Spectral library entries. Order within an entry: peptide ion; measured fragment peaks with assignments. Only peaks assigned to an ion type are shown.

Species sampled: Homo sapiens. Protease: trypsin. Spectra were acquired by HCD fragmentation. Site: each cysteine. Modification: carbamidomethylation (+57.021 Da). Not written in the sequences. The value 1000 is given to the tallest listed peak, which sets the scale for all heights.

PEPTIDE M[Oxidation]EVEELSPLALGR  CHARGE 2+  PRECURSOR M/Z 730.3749
> 167.080 25 (int. SP-H2O)
> 175.119 34 (y1)
> 185.091 64 (int. SP)
> 201.122 21 (int. LS)
> 213.086 58 (b2-CH4SO)
> 229.118 51 (int. EV)
> 232.140 191 (y2)
> 249.090 218 (a2)
> 259.072 178 (b2-H2O)
> 277.084 639 (b2)
> 312.154 137 (b3-CH4SO)
> 345.223 162 (y3)
> 348.158 72 (a3)
> 376.152 817 (b3)
> 416.261 117 (y4)
> 441.197 57 (b4-CH4SO)
> 487.189 37 (b4-H2O)
> 505.194 145 (b4)
> 529.345 24 (y5)
> 606.240 22 (a5)
> 609.370 21 (y6-NH3)
> 616.227 38 (b5-H2O)
> 626.396 682 (y6)
> 634.235 130 (b5)
> 683.321 25 (b6-CH4SO)
> 698.377 73 (parent-CH4SO^2+)
> 713.428 886 (y7)
> 719.324 30 (a6)
> 721.866 28 (parent-NH3^2+)
> 747.316 61 (b6)
> 816.340 21 (b7-H2O)
> 826.511 619 (y8)
> 834.350 39 (b7)
> 937.544 32 (y9-H2O)
> 955.553 496 (y9)
> 1066.587 102 (y10-H2O)
> 1084.596 1000 (y10)
> 1165.647 24 (y11-H2O)
> 1183.664 485 (y11)
> 1294.700 22 (y12-H2O)
> 1312.698 47 (y12)
Posterior probability: 99%

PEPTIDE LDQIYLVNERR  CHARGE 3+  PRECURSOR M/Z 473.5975
> 136.076 482 (Y immonium)
> 175.120 1000 (y1)
> 201.124 363 (a2)
> 229.119 373 (b2)
> 244.094 328 (int. DQ)
> 249.160 374 (int. IY-CO)
> 277.155 203 (int. IY)
> 331.221 326 (y2)
> 337.192 124 (y5^2+)
> 357.177 299 (b3)
> 393.735 345 (y6^2+)
> 475.266 980 (y7^2+)
> 531.808 655 (y8^2+)
> 557.281 302 (y4-NH3)
> 586.830 292 (y9-H2O^2+)
> 587.326 539 (y9-NH3^2+)
> 595.838 864 (y9^2+)
> 653.353 939 (y10^2+)
> 656.353 361 (y5-NH3)
> 673.379 69 (y5)
> 769.432 231 (y6-NH3)
> 932.493 235 (y7-NH3)
Posterior probability: 99%